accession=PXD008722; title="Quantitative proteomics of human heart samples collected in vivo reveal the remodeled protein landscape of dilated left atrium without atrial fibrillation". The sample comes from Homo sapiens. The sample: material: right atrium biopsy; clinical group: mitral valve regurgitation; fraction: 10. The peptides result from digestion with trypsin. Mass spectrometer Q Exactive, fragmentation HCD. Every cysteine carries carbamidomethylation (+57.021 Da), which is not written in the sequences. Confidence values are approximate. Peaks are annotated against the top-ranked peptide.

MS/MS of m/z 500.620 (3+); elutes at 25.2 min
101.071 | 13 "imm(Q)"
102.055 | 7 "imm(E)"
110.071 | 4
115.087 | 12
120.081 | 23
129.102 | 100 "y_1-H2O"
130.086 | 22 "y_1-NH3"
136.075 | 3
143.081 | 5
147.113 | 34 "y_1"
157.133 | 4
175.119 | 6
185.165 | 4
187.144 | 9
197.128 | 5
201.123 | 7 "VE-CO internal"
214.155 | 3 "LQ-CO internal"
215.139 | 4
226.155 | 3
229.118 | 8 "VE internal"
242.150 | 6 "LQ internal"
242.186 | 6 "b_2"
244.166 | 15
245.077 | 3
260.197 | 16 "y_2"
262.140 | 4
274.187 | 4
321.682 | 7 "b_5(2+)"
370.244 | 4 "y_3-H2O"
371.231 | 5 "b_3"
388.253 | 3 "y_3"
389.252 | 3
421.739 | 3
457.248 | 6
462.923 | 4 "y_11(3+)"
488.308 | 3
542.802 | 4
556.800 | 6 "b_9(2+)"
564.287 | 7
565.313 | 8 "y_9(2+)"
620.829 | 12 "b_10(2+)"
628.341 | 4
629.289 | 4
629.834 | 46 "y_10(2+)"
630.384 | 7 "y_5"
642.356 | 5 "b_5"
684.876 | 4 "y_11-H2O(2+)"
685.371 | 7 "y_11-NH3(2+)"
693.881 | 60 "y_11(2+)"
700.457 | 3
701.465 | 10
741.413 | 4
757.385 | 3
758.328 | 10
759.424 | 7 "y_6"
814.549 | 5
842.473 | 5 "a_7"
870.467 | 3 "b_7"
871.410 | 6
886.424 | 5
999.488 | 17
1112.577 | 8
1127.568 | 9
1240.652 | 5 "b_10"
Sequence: LKERDVEELQLK, 99%
Modified residues: none
Share of listed intensity explained: 65%
Bond coverage: 9 of 11
Source protein: CAP-Gly domain-containing linker protein 1 (CLIP1, P30622)
Position in protein: 953-964
Residues whose order the peaks leave open: R4-D5, E8-L9